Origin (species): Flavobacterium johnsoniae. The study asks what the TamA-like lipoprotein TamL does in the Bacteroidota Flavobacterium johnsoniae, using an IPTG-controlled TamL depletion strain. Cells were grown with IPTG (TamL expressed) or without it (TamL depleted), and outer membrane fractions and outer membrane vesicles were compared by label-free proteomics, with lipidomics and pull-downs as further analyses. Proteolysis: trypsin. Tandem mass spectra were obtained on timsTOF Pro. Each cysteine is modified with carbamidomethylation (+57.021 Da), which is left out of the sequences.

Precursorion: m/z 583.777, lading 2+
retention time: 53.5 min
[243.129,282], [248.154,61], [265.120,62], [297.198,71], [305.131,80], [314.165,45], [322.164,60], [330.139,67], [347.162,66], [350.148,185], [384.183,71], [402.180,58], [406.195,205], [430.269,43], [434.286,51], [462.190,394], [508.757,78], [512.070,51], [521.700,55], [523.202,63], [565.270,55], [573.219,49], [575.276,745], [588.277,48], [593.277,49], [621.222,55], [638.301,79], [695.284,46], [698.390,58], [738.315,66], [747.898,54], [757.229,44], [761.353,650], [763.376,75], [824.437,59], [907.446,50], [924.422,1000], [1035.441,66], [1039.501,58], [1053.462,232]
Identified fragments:
243.129 b2
330.139 y3-NH3
347.162 y3
350.148 internal YW
406.195 b3
462.190 y4
575.276 y5
761.353 y6
924.422 y7
1035.441 y8-H2O
1053.462 y8
Rank 1: IEYWIDGDR
Confidence in the match: 99%
Chemical formula: C53H75N13O17; Theoretical neutral mass: 1165.5404 Da; Intensity explained: 70%; Cleavages seen: 6 of 8; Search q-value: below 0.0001; Measured neutral mass: 1165.539 Da; Stretches of unproven order: G7-R9